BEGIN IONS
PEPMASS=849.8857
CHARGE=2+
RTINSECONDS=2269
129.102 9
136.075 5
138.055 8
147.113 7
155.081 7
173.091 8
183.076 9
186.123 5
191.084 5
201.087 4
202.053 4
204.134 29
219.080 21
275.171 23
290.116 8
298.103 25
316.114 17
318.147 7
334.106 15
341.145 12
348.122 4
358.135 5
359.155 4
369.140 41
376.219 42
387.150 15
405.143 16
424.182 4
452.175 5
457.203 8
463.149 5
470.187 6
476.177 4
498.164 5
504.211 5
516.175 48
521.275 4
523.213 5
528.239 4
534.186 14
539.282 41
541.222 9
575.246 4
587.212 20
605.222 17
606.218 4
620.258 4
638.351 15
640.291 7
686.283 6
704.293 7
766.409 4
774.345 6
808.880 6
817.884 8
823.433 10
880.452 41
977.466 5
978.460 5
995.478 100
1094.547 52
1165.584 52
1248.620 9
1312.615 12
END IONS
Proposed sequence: EADAM[+15.9949]AVDGGQVYTAGK (high, 99%)
Mods: oxidation on M5 | Precursor mass error: +0.1 ppm | Backbone bonds with an ion: 15 of 16 | Observed mass: 1697.757 Da | Order not fixed by the main ion series: E1-A2
Peak annotations: y1 at 147.113, y2 at 204.134, y3 at 275.171, y4 at 376.219, y5 at 539.282, y6 at 638.351, y7 at 766.409, y8 at 823.433, y9 at 880.452, y10 at 995.478, y11 at 1094.547, y12 at 1165.584, y13 at 1312.615, b2 at 201.087, b3 at 316.114, b4 at 387.150, b5 at 534.186, b6 at 605.222, b7 at 704.293, y1-H2O at 129.102, y2-H2O at 186.123, y5-H2O at 521.275, y10-H2O at 977.466, y10-NH3 at 978.460, y13-CH4SO at 1248.620, b2-H2O at 183.076, b3-H2O at 298.103, b4-H2O at 369.140, b5-CH4SO at 470.187, b5-H2O at 516.175, b6-CH4SO at 541.222, b6-H2O at 587.212, b7-CH4SO at 640.291, b7-H2O at 686.283, a2 at 173.091, a4 at 359.155, parent-CH4SO^2 at 817.884, AM[+15.9949]-CO internal at 191.084, AM[+15.9949] internal at 219.080, AM[+15.9949]A internal at 290.116, M[+15.9949]AV internal at 318.147, DAM[+15.9949] internal at 334.106, DGGQ internal at 358.135, ADAM[+15.9949] internal at 405.143, Y immonium at 136.075

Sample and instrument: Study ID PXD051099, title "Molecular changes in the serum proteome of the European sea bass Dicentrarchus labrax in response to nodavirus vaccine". organism=Dicentrarchus labrax. Serum proteins run briefly into SDS-PAGE, excised as a single band, trypsin digested; peptides separated by reverse-phase nanoLC (Vanquish Neo) and analysed label-free on an Orbitrap Exploris 480. Enzymatic digestion was performed using trypsin. Acquisition was done on Orbitrap Exploris 480.